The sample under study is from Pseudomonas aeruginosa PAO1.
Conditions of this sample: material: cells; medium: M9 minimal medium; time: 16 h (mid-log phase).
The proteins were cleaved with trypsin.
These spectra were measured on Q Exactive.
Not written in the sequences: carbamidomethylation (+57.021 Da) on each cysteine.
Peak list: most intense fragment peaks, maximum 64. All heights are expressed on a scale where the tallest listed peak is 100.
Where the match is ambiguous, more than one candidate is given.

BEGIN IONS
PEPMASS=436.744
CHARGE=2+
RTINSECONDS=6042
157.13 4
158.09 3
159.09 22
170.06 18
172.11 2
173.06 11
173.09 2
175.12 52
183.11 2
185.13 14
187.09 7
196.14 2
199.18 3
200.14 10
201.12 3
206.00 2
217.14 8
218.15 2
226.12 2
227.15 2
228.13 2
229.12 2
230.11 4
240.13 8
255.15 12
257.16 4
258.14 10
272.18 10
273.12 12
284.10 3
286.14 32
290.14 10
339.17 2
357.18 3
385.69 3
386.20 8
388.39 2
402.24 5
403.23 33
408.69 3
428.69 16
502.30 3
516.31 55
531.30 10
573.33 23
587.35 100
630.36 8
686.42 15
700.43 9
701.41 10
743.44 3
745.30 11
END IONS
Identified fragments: {"y1 +R": 175.12, "y2 +D": 290.14, "y3 +I": 403.23, "y4 +L": 516.31, "y5 +A": 587.35, "y6 +L": 700.43, "b2 +DG": 173.06, "b3 +L": 286.14, "b4 +A": 357.18, "y1-NH3": 158.09, "y2-NH3": 273.12, "y3-NH3": 386.20, "b4-H2O": 339.17, "a3": 258.14, "internal LA-CO": 157.13, "internal LA": 185.13, "internal ID-CO": 201.12, "internal ID": 229.12}
Top hit: DGLALIDR
Confidence in the match: very strong
Elemental formula: C37H65N11O13 | Calculated monoisotopic mass: 871.4763 Da | Explained intensity: 61% | Bonds covered: 6 of 7 | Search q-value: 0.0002 | From protein: Methyl-accepting chemotaxis protein TlpQ (tlpQ, Q9I0I4) | Residues: 508-515 | Precursor neutral mass: 871.473 Da